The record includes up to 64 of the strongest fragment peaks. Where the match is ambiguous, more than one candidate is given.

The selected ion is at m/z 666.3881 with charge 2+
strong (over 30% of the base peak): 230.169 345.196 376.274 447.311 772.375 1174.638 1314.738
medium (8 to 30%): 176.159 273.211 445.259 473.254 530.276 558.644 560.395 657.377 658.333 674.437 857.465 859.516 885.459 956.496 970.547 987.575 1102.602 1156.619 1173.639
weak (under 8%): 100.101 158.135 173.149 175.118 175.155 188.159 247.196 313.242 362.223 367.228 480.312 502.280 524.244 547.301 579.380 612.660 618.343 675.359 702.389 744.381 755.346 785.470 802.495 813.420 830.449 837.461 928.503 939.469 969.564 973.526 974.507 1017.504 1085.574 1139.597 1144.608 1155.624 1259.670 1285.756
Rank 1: (+229.16)-DQGQNLAK(+229.16)
Confidence: confident, 99%
Modified residues: a TMT 6/10/11-plex tag on the N-terminus and a TMT 6/10/11-plex tag on K8; Precursor error: +0.4 ppm; Backbone bonds with an ion: 7 of 7; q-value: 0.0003; Protein match: small monomeric GTPase (NEMVEDRAFT_v1g187791, A7SB93); Protein positions: 129-136; Protein's organism: Nematostella vectensis
What each peak is: y1 = 376.274 | y2 = 447.311 | y3 = 560.395 | y4 = 674.437 | y5 = 802.495 | y6 = 859.516 | y7 = 987.575 | b1 = 345.196 | b2 = 473.254 | b3 = 530.276 | b4 = 658.333 | b5 = 772.375 | b6 = 885.459 | b7 = 956.496 | y5-17 = 785.470 | y7-17 = 970.547 | b5-17 = 755.346 | b7-17 = 939.469 | a2 = 445.259 | a3 = 502.280 | a5 = 744.381 | a6 = 857.465 | a7 = 928.503 | precursor-18^2+ = 657.377 | tag ion = 230.169

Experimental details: Sample organism: Nematostella vectensis. The protease here was trypsin. The instrument was Q Exactive.